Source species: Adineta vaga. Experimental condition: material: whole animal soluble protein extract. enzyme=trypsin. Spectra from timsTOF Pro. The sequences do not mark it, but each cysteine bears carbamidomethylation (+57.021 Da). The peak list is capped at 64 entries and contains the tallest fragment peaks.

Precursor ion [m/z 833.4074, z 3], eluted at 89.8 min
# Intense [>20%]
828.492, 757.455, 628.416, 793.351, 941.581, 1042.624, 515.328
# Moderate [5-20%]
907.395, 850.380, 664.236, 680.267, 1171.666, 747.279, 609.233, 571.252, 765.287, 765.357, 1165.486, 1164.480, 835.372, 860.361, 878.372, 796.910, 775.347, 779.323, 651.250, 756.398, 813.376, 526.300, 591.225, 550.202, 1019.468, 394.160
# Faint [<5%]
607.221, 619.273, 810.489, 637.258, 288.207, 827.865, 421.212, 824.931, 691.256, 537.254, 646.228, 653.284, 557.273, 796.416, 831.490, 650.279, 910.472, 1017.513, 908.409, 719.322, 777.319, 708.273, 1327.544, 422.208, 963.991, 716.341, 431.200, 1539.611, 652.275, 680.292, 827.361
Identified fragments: 288.207 y2 | 515.328 y4 | 628.416 y5 | 757.455 y6 | 828.492 y7 | 941.581 y8 | 1042.624 y9 | 1171.666 y10 | 796.416 y13^2 | 824.931 y14^2 | 609.233 b5 | 680.267 b6 | 793.351 b7 | 850.380 b8 | 907.395 b9 | 1164.480 b11 | 1327.544 b12 | 810.489 y7-H2O | 431.200 b4-H2O | 591.225 b5-H2O | 775.347 b7-H2O | 1539.611 b14-H2O | 652.275 a6 | 765.357 a7 | 394.160 internal-YET | 1165.486 b11 13C
Peptide call: EGVYCALGGPCYETIAEINLLR, probability 99%
PTMs: only the fixed ones | Elemental formula: C109H172N28O35S2 | Calculated mass: 2497.1981 Da | Precursor error: +0.9 ppm | Bond coverage: 14 of 21 | Neutral mass: 2497.200 Da